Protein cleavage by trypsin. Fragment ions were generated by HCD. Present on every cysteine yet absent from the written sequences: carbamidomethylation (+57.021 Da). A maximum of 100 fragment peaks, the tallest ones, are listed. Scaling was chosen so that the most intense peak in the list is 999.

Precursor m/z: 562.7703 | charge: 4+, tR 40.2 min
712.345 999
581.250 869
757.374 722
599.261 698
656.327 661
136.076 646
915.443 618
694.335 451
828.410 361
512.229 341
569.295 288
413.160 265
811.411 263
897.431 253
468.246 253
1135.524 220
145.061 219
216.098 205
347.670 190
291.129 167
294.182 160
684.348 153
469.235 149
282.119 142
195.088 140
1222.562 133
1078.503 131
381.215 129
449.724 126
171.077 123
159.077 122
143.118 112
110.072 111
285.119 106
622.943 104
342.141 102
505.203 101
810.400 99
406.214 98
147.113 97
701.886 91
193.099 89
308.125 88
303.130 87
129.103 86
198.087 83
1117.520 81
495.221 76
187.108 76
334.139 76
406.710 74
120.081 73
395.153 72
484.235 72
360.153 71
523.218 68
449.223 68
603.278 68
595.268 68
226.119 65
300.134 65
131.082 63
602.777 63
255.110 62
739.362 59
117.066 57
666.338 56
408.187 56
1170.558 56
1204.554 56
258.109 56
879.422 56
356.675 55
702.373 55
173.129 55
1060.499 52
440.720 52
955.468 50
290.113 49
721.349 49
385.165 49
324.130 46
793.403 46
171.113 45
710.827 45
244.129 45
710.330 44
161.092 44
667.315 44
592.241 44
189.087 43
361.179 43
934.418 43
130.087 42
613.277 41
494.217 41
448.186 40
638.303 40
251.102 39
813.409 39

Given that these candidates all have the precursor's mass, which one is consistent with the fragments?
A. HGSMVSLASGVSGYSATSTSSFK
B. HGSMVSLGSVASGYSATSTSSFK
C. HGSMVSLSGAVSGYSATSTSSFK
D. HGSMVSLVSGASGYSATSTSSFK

(D)

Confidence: confident
What each peak is: y1 at 147.113 | y2 at 294.182 | y3 at 381.215 | y4 at 468.246 | y5 at 569.295 | y6 at 656.327 | y7 at 757.374 | y8 at 828.410 | y9 at 915.443 | y10 at 1078.503 | y11 at 1135.524 | y12 at 1222.562 | b2 at 195.088 | b3 at 282.119 | b4 at 413.160 | b5 at 512.229 | b6 at 599.261 | b6^2 at 300.134 | b7 at 712.345 | b7^2 at 356.675 | b8 at 811.411 | b8^2 at 406.214 | b9^2 at 449.724 | b10 at 955.468 | b13 at 1170.558 | b14^2 at 667.315 | b15^2 at 710.827 | y1-H2O at 129.103 | y1-NH3 at 130.087 | y7-H2O at 739.362 | y8-H2O at 810.400 | y9-H2O at 897.431 | y9-H2O^2 at 449.223 | y10-H2O at 1060.499 | y11-H2O at 1117.520 | y12-H2O at 1204.554 | y12-H2O^2 at 602.777 | y15-H2O^2 at 710.330 | b4-H2O at 395.153 | b5-H2O at 494.217 | b6-H2O at 581.250 | b6-H2O^2 at 291.129 | b7-H2O at 694.335 | b7-H2O^2 at 347.670 | b8-H2O at 793.403 | b9-H2O^2 at 440.720 | b10-H2O^2 at 469.235 | a4 at 385.165 | a5 at 484.235 | a7 at 684.348 | internal-GS-CO at 117.066 | internal-AS-CO at 131.082 | internal-GS at 145.061 | internal-AS at 159.077 | internal-TS-CO at 161.092 | internal-TS-H2O at 171.077 | internal-VS at 187.108 | internal-TS at 189.087 | internal-SGA-H2O at 198.087 | internal-SGA at 216.098 | internal-VSG-H2O at 226.119 | internal-VSG at 244.129 | internal-YS at 251.102 | internal-SGY-H2O at 290.113 | internal-SGAS at 303.130 | internal-SGY at 308.125 | imm. H at 110.072 | imm. F at 120.081 | imm. Y at 136.076 | y12-H2O^2 isotope at 603.278